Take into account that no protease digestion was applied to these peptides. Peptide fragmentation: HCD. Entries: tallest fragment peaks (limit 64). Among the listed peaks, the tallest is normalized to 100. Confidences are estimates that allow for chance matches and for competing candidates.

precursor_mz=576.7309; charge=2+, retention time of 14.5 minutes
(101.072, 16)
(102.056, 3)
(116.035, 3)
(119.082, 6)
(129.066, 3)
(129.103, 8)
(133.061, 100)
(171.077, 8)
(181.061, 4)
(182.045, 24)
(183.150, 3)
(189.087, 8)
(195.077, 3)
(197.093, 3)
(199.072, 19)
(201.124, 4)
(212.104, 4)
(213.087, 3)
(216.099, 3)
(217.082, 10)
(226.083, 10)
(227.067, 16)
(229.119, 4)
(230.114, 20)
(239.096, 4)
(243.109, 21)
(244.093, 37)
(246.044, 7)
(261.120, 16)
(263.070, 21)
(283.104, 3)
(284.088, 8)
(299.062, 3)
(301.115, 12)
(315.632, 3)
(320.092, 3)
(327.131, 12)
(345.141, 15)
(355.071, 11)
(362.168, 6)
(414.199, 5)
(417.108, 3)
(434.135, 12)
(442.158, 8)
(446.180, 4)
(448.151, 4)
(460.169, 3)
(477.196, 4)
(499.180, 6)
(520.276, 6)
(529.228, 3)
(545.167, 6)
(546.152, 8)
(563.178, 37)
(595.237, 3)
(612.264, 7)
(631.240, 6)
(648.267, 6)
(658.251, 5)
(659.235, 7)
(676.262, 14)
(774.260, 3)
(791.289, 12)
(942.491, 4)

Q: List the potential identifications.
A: DM[+15.9949]GNEIDTQN 0.99

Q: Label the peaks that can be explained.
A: y1 at 133.06, y2 at 261.12, y3 at 362.17, y4 at 477.20, b2 at 263.07, b3 at 320.09, b4 at 434.14, b5 at 563.18, b6 at 676.26, b7 at 791.29, y1-NH3 at 116.04, y2-H2O at 243.11, y2-NH3 at 244.09, y3-NH3 at 345.14, y4-NH3 at 460.17, b2-CH4SO at 199.07, b4-NH3 at 417.11, b5-CH4SO at 499.18, b5-H2O at 545.17, b5-NH3 at 546.15, b6-CH4SO at 612.26, b6-H2O at 658.25, b6-NH3 at 659.24, b7-NH3 at 774.26, a6 at 648.27, int DT-CO at 189.09, int ID-CO at 201.12, int TQ-H2O at 212.10, int DT at 217.08, int ID at 229.12, int TQ at 230.11, int GNE-H2O at 283.10, int GNE at 301.12, int GNEI at 414.20, int M[+15.9949]GNE at 448.15, immonium Q at 101.07, immonium E at 102.06

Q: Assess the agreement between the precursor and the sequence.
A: m/z calculated: 576.7273. Resulting error: +6.2 ppm.

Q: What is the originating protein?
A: Synaptosomal-associated protein 25 (Snap25, P60879), residues 166 to 175.

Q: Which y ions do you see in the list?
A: y1, y2, y3 and y4.